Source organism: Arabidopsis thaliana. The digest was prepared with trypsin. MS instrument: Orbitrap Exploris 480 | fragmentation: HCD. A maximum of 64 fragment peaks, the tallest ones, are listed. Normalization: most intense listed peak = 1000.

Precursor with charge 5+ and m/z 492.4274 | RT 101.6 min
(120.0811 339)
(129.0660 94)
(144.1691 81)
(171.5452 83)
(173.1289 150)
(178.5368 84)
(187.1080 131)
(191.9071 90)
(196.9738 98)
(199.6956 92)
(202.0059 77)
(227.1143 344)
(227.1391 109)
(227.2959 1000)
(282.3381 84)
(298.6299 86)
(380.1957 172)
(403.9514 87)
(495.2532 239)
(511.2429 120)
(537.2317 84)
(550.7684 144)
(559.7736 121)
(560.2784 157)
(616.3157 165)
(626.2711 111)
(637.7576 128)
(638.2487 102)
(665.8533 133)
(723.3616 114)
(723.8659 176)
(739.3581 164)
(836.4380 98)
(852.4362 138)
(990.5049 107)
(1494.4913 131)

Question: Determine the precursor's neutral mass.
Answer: In daltons, 2457.101, from (m/z − 1.00728) × 5.

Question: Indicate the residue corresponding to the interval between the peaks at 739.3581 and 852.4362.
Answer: The peaks are 113.0781 apart, matching leucine or isoleucine (L/I) with residue mass 113.0841.

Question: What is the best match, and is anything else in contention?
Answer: NEDM(+15.99)HIEGADVIEHIIDHFHA (almost certain)

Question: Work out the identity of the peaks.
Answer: {"120.0811": "F immonium", "227.1143": "y2", "380.1957": "int. HIE", "495.2532": "y8²⁺", "511.2429": "y4", "550.7684": "y9-H2O²⁺", "559.7736": "y9²⁺", "560.2784": "y9²⁺ isotope", "616.3157": "y10²⁺", "626.2711": "y5", "665.8533": "y11²⁺", "723.3616": "y12²⁺", "723.8659": "y12²⁺ isotope", "739.3581": "y6", "852.4362": "y7"}

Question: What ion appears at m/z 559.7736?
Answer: That's y9²⁺ at m/z 559.7736, in other words the last 9 residues (EHIIDHFHA), charge 2+.

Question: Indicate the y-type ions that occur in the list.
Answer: y2, y4, y5, y6, y7, y8, y9, y10, y11 and y12.

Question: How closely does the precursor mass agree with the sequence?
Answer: The m/z calculates to 492.4277, so the error is -0.5 ppm.

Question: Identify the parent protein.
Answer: DUF676 domain-containing protein (Q9LU56), residues 340 to 360; it is shared, with other genes numbering 3.